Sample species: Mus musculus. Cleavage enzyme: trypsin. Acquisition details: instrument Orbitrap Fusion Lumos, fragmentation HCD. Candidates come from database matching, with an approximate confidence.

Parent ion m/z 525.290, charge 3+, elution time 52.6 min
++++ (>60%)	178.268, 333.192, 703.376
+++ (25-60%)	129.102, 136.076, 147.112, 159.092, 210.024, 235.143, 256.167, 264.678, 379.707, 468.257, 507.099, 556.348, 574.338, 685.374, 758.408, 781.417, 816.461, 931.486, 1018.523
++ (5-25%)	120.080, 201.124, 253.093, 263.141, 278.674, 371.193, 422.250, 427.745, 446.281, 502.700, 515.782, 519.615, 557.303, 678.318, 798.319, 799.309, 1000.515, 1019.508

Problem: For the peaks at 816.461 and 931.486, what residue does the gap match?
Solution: The peaks are 115.025 apart, matching aspartate (D) with residue mass 115.027.

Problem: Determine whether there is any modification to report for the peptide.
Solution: Modifications to report: none.

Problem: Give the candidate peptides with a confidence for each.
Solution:
1. KKEAVSDLEQLWK	near certain

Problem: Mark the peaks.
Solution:
703.376,y5
333.192,y2
147.112,y1
129.102,b2^2
379.707,b7^2
1018.523,y8
816.461,y6
574.338,y4
556.348,b5
758.408,b7
931.486,y7
159.092,imm W
685.374,y5-H2O
371.193,b7-NH3^2
446.281,y3
519.615,prec-NH3^3
557.303,y4-NH3
1000.515,b9
278.674,b5^2

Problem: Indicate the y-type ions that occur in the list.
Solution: y1, y2, y3, y4, y5, y6, y7 and y8.

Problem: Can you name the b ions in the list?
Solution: b2, b5, b7 and b9.